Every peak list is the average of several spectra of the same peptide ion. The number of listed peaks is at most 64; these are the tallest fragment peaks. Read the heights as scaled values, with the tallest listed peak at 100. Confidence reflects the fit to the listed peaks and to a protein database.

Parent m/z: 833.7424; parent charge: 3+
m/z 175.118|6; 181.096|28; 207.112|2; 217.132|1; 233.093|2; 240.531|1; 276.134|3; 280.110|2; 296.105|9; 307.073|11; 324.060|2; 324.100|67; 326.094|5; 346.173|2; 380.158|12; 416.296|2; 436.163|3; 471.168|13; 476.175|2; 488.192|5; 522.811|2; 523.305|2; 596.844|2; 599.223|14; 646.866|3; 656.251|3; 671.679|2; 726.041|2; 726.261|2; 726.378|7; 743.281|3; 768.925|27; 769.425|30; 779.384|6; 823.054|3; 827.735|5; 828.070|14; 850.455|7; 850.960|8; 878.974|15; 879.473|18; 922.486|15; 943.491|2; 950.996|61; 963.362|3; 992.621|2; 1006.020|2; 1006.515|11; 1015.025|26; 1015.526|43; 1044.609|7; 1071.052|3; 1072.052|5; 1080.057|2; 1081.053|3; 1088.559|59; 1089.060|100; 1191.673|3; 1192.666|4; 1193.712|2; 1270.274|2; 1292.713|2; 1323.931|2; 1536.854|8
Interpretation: YC(+57.02)FQGSGYPFTFGGGTKVEIKR
Confidence in the match: 0.99
Could also be: none found
Molecular formula: C115H167N29O32S; Calculated monoisotopic mass: 2498.2053 Da; Matched intensity: 85%
Fragment ions:
m/z 175.118|6 = y1; 181.096|28 = ?; 207.112|2 = ?; 217.132|1 = ?; 233.093|2 = ?; 240.531|1 = ?; 276.134|3 = int. FQ; 280.110|2 = ?; 296.105|9 = a2; 307.073|11 = ?; 324.060|2 = ?; 324.100|67 = b2; 326.094|5 = ?; 346.173|2 = int. PFT; 380.158|12 = ?; 416.296|2 = y3; 436.163|3 = int. C(+57.02)FQ; 471.168|13 = b3; 476.175|2 = ?; 488.192|5 = ?; 522.811|2 = y10++; 523.305|2 = y10++ 13C; 596.844|2 = ?; 599.223|14 = b4; 646.866|3 = y12++; 656.251|3 = b5; 671.679|2 = ?; 726.041|2 = y20+++; 726.261|2 = b6-NH3; 726.378|7 = ?; 743.281|3 = b6; 768.925|27 = y14++; 769.425|30 = y14++ 13C; 779.384|6 = y21+++; 823.054|3 = ?; 827.735|5 = prec-H2O+++; 828.070|14 = prec-NH3+++; 850.455|7 = y15++; 850.960|8 = y15++ 13C; 878.974|15 = y16++; 879.473|18 = y16++ 13C; 922.486|15 = y17++; 943.491|2 = ?; 950.996|61 = y18++; 963.362|3 = b8; 992.621|2 = ?; 1006.020|2 = y19-H2O++; 1006.515|11 = y19-NH3++; 1015.025|26 = y19++; 1015.526|43 = y19++ 13C; 1044.609|7 = y10; 1071.052|3 = ?; 1072.052|5 = ?; 1080.057|2 = y20-NH3++; 1081.053|3 = ?; 1088.559|59 = y20++; 1089.060|100 = y20++ 13C; 1191.673|3 = y11; 1192.666|4 = y11 13C; 1193.712|2 = ?; 1270.274|2 = ?; 1292.713|2 = y12; 1323.931|2 = ?; 1536.854|8 = y14

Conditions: How were the ions fragmented? By HCD.